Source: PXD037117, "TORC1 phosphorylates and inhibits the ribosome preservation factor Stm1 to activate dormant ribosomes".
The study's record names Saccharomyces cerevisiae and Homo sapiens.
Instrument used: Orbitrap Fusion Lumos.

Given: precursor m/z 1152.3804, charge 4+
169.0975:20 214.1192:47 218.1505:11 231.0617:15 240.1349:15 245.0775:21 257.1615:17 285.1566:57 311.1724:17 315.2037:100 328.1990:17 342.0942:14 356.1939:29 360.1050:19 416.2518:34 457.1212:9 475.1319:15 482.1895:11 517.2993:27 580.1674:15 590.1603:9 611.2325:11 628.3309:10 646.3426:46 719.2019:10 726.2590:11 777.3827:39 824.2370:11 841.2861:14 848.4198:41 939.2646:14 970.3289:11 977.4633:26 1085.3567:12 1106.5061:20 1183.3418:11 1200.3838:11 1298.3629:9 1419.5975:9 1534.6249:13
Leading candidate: no reliable match